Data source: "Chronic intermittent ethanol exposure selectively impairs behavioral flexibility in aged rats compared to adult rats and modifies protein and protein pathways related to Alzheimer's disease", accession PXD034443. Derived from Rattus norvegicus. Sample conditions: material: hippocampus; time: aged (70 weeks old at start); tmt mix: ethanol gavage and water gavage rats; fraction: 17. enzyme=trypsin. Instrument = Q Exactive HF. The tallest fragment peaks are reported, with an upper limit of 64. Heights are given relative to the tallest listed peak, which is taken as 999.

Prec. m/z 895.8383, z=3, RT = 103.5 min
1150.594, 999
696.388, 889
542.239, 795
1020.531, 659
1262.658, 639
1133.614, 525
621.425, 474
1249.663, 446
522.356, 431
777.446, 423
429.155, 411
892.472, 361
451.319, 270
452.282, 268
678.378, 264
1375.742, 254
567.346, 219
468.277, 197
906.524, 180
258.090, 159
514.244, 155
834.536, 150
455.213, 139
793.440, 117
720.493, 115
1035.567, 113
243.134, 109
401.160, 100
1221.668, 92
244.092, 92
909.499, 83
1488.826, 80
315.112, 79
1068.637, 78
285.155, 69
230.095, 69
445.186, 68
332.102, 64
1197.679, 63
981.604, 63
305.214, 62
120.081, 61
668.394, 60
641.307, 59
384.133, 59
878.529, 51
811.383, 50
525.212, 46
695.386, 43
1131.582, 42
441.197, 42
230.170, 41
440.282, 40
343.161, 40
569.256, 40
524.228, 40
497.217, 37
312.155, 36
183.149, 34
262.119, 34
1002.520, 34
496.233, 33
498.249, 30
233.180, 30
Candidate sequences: {"[+304.2071]-FPEVDQLEIIESFNVVAK[+304.2071]": "99%"}
Chemical formula: C112[13C]14H199N23[15N]4O36
Error: +0.3 ppm
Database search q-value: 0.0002
Species: Rattus norvegicus
Measured neutral mass: 2684.493 Da
Order taken from the database: P2-E3
Assigned peaks:
mz,ion
451.32,y1
522.36,y2
621.43,y3
720.49,y4
834.54,y5
981.60,y6
1068.64,y7
1197.68,y8
452.28,b1
678.38,b3
777.45,b4
892.47,b5
1020.53,b6
1133.61,b7
1262.66,b8
1375.74,b9
1488.83,b10
1002.52,b6-H2O
243.13,int. LE
244.09,int. DQ
262.12,int. FN
343.16,int. VDQ
441.20,int. PEVD
569.26,int. PEVDQ
120.08,imm(F)
305.21,cleaved tag